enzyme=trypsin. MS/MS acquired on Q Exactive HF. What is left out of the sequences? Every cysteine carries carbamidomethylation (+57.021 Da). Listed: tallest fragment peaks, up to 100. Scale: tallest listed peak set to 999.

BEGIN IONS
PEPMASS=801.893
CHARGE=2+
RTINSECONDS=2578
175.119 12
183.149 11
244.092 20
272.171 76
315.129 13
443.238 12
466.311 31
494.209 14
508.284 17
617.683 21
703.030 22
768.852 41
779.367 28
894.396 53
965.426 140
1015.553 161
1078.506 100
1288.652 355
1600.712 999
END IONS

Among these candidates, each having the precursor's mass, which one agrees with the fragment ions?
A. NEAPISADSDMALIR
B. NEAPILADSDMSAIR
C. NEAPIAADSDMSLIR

Best fit: B
Match counts for b and y ions: 5 for A, 8 for B and 5 for C.

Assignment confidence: confident, 99%
Fragment ions: 175.119 = y_1 +R, 779.367 = y_7, 894.396 = y_8 +D, 965.426 = y_9 +A, 1078.506 = y_10 +L, 1288.652 = y_12 +PI, 244.092 = b_2 +NE, 315.129 = b_3 +A